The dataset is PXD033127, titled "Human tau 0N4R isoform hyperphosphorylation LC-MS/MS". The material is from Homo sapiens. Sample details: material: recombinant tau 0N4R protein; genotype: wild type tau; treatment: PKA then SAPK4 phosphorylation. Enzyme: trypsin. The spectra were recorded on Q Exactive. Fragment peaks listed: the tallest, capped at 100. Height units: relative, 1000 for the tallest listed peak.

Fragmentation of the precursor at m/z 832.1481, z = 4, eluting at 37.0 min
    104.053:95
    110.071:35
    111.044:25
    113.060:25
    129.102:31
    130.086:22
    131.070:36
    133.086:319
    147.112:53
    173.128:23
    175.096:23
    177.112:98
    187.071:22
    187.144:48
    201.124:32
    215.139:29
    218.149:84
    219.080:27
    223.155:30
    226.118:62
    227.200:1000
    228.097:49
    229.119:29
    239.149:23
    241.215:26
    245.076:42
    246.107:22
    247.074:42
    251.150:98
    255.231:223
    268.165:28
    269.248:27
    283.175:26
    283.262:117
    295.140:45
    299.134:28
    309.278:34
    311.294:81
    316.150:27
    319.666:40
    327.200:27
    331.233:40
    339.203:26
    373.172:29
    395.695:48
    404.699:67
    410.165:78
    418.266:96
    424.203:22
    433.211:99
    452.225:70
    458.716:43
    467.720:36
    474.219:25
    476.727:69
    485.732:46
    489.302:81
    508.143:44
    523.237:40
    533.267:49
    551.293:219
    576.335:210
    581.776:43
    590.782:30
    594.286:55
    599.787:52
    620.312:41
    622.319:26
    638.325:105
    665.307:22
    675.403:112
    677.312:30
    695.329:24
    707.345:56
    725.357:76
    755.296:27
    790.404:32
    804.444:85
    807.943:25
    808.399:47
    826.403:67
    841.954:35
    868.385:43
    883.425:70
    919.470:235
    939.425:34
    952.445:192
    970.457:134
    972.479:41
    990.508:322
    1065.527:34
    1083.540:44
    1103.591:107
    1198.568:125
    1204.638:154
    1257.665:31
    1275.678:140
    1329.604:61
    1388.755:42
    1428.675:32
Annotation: 104.053 [imm(M)]; 110.071 [imm(H)]; 129.102 [y_1-H2O]; 130.086 [y_1-NH3]; 147.112 [y_1]; 187.071 [internal-AD]; 187.144 [internal-TL-CO]; 201.124 [y_2-NH3]; 215.139 [internal-TL]; 218.149 [y_2]; 219.080 [internal-DM-CO]; 223.155 [a_2]; 226.118 [internal-PQ]; 228.097 [internal-STG-H2O]; 229.119 [internal-ID]; 245.076 [internal-DE]; 246.107 [internal-STG]; 247.074 [internal-DM]; 251.150 [b_2]; 316.150 [internal-SID]; 319.666 [b_6^2+]; 331.233 [y_3]; 339.203 [internal-PQL]; 373.172 [internal-GSID]; 404.699 [b_8-H2O^2+]; 418.266 [y_4]; 433.211 [b_9-H2O^2+]; 452.225 [b_4]; 476.727 [b_10-H2O^2+]; 485.732 [b_10^2+]; 489.302 [y_5]; 508.143 [internal-DS(ph)PQ]; 533.267 [b_11-H2O^2+]; 551.293 [b_5]; 576.335 [y_6]; 590.782 [b_12-H2O^2+]; 599.787 [b_12^2+]; 620.312 [b_6-H2O]; 638.325 [b_6]; 665.307 [b_13^2+]; 675.403 [y_7]; 707.345 [b_7-H2O]; 725.357 [b_7]; 804.444 [y_8]; 808.399 [b_8-H2O]; 826.403 [b_8]; 841.954 [y_17-H3PO4^2+]; 883.425 [b_9]; 919.470 [y_9]; 952.445 [b_10-H2O]; 970.457 [b_10]; 990.508 [y_10]; 1065.527 [b_11-H2O]; 1083.540 [b_11]; 1103.591 [y_11]; 1198.568 [b_12]; 1204.638 [y_12]; 1257.665 [y_13-H2O]; 1275.678 [y_13]; 1329.604 [b_13]; 1388.755 [y_14]; 1428.675 [b_14]
Top candidate: HLSNVSSTGSIDMVDS(ph)PQLATLADEVSASLAK picked at isotope +2 - 0.99
PTMs: phosphorylation on S16
Formula: C136H228N37O55PS
Share of listed intensity explained: 61%
Backbone bonds with an ion: 26 of 31
Protein's organism: Homo sapiens
Neutral mass: 3324.563 Da (M+2 peak)
Order not shown by the fragments: H1-L2, S3-N4, D15-Q18